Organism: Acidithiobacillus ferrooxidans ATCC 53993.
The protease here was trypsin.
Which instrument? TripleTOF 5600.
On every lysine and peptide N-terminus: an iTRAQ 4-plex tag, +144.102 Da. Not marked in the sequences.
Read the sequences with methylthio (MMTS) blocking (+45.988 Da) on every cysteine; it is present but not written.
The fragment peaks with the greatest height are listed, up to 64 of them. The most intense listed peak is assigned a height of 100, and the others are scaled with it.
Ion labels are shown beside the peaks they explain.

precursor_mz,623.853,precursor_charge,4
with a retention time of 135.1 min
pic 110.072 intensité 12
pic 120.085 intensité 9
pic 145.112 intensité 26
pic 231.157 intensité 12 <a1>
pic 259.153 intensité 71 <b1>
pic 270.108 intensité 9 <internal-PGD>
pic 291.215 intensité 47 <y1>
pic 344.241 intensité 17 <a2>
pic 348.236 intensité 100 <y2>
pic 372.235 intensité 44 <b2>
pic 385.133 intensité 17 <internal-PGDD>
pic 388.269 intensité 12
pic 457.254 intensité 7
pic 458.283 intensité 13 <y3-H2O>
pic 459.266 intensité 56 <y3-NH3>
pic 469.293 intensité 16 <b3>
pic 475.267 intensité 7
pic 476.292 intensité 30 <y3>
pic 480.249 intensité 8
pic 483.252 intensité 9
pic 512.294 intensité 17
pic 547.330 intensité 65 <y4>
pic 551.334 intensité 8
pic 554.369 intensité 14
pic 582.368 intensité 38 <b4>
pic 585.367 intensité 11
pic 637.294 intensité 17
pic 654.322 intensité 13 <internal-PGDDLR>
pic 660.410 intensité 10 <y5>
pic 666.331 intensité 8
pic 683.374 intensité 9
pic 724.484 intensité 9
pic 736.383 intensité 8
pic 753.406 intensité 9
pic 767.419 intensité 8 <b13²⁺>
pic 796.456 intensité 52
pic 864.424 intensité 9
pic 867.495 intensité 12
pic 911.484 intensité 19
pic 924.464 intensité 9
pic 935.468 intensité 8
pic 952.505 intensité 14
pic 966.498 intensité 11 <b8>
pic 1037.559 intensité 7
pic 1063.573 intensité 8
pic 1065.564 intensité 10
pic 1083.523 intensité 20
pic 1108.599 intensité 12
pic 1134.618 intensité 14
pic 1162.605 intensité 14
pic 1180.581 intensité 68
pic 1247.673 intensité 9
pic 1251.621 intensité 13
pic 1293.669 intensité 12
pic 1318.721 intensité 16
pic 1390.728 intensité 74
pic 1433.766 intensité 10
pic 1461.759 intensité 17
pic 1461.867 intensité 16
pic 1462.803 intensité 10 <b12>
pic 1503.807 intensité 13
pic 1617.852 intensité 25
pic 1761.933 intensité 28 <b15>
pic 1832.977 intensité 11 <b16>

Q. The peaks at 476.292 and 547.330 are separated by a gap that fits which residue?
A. Here the gap is 71.038, a match for alanine (A) with its residue mass of 71.037.

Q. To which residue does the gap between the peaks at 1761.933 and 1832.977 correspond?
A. A gap of 71.044 fits alanine (A), residue mass 71.037.

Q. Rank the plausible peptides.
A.
1. NLPLPGDDLRVQALDAIAQGK 99%

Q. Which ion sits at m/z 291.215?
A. m/z 291.215: y1, the last residue (K), charge 1+.

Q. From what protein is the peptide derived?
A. Thioredoxin (trxA, A0A2W1KGI5), residues 111 to 131; the same sequence is also encoded elsewhere (other genes: 1).